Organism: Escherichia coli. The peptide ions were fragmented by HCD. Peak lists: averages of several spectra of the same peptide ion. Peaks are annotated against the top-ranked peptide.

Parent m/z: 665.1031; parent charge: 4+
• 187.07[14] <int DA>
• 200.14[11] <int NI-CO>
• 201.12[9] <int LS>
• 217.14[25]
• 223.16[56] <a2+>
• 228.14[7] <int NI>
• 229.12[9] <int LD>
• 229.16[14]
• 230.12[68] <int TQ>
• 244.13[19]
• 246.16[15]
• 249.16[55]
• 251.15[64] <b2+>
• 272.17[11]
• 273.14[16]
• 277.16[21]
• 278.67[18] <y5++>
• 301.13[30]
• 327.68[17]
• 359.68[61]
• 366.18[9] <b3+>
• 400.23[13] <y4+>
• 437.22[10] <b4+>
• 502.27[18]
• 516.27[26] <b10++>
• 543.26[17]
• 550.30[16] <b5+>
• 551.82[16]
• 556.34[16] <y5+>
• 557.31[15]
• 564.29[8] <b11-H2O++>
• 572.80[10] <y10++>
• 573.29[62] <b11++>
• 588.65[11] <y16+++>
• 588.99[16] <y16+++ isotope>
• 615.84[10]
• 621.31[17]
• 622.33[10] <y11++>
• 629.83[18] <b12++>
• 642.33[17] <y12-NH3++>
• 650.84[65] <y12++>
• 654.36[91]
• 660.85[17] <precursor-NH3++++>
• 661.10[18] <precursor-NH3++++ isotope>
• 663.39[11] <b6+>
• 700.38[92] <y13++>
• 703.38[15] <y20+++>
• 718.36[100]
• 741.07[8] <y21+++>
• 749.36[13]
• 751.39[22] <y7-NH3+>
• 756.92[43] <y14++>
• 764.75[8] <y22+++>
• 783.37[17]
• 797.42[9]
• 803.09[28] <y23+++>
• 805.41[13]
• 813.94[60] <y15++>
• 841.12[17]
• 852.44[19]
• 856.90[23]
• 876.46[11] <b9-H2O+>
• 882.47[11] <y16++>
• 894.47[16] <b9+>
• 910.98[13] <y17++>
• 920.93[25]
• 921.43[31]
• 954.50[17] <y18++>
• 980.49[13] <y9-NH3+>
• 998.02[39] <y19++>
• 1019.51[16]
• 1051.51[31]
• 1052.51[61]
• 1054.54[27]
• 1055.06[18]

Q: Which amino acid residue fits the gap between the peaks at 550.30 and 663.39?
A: They sit 113.09 apart, and that matches leucine or isoleucine (L/I) (residue mass 113.08).

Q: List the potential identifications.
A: HLDALLSSGHNIVGVFTQPDRPAGR
Est. probability: 99%

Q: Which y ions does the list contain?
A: y4, y5, y10, y11, y12, y13, y14, y15, y16, y17, y18, y19, y20, y21, y22 and y23.

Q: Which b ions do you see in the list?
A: b2, b3, b4, b5, b6, b9, b10, b11 and b12.